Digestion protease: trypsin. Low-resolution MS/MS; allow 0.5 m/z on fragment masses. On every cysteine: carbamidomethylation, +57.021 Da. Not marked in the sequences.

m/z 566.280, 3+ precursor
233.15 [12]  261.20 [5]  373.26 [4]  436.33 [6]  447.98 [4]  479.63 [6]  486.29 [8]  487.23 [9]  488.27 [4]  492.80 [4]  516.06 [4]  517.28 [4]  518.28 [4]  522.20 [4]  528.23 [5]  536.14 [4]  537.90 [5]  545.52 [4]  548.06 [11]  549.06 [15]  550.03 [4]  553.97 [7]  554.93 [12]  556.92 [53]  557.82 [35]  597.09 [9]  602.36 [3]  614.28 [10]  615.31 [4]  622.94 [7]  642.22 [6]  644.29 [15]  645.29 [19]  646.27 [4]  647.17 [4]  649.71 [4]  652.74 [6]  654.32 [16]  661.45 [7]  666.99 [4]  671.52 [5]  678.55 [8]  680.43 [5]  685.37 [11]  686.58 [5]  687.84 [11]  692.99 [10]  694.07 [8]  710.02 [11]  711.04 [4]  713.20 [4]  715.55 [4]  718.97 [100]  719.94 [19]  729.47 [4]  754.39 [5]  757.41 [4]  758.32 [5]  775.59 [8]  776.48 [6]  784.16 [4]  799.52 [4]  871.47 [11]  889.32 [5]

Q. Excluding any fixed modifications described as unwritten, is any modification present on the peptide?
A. None.

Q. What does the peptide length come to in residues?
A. Number of residues: 15.

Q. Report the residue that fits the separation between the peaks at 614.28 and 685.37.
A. The difference is 71.09, which corresponds to alanine (A), residue mass 71.04.

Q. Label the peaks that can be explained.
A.
233.15 → a2
261.20 → b2
436.33 → y8²⁺
487.23 → b4-H2O
488.27 → b4-H2O M+1
492.80 → y9²⁺
597.09 → y11²⁺
614.28 → y5
615.31 → y5 M+1
642.22 → b5
661.45 → y12²⁺
685.37 → y6
710.02 → y13-H2O²⁺
718.97 → y13²⁺
871.47 → y8

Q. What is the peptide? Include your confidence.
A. FIDEHAISVASQDHK [0.99]

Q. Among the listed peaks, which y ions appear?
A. y5, y6, y8, y9, y11, y12 and y13.

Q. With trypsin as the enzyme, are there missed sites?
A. Missed sites: 0.

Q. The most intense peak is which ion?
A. The identity of the m/z 718.97 peak is y13²⁺: the last 13 residues (DEHAISVASQDHK), charge 2+.